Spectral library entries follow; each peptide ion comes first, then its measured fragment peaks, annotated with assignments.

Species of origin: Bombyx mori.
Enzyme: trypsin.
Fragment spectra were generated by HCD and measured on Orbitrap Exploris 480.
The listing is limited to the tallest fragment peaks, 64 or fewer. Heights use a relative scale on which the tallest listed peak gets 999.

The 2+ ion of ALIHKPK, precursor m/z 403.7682
86.061:70;86.097:999 = immonium L/I;88.040:30;
101.072:44;101.108:30 = immonium K;102.056:53;
110.072:320 = immonium H;112.088:27;116.071:58;
120.082:60;128.108:96;129.019:43;
129.103:521 = y1-H2O;130.087:104 = y1-NH3;131.082:29;
136.077:293;147.114:169 = y1;157.015:33;
157.135:527 = a2;158.094:51;159.078:32;
159.113:51;166.063:67;169.136:30;
173.130:28;175.120:218;185.083:34;
185.129:246 = b2;189.089:30;199.183:91;
201.125:33;218.152:29;223.157:40 = int(IH-CO);
226.157:112 = y2-H2O;234.125:47;235.147:58;
240.135:59;244.167:249 = y2;246.126:228;
246.160:41;248.152:59;251.152:226 = int(IH);
255.165:102 = y4^2;266.163:370 = int(HK);274.121:278;
274.187:52;276.157:29;288.206:31;
302.702:32;311.708:123 = y5^2;354.253:36 = y3-H2O;
368.257:54;372.263:160 = y3;379.249:100 = int(IHK);
385.235:37;386.209:59;387.205:76;
395.197:28;491.310:32 = y4-H2O;509.322:196 = y4;
563.373:29 = b5;579.329:57;622.410:174 = y5;
694.361:56
Confidence in the match: confident

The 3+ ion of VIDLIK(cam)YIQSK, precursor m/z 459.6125
143.119:73;144.081:53;147.114:374 = y1;
153.066:54;159.093:999;159.110:56;
162.093:229;169.098:163;170.061:540;
171.114:76;175.120:224;183.114:75;
183.151:53;185.166:826 = a2;186.125:328;
187.088:82;187.145:63;193.098:75;
197.130:64;199.109:60;199.182:92;
201.125:495;213.161:197 = b2;216.136:81 = y2-H2O;
229.120:405;233.167:66;234.149:266 = y2;
235.147:58;242.152:79;248.161:85;
249.161:74;275.177:59;282.183:53;
289.135:222;306.163:182;317.132:89;
328.189:57 = b3;334.157:49;342.204:200 = int(IDL);
343.145:167;344.195:74 = y3-H2O;345.218:668;
347.171:67;361.154:60;362.205:105 = y3;
451.744:112;455.266:88;456.245:125;
462.274:96 = int(IK(cam)Y);468.782:87 = y7^2;475.290:119 = y4;
525.326:58 = y8^2;565.317:75;582.840:135 = y9^2;
586.362:212;590.333:52 = int(K(cam)YIQ);618.255:77;
638.355:328 = y5;639.367:150;690.385:114;
733.429:291;803.474:135;823.477:335 = y6;
936.557:109 = y7
Confidence in the match: fairly confident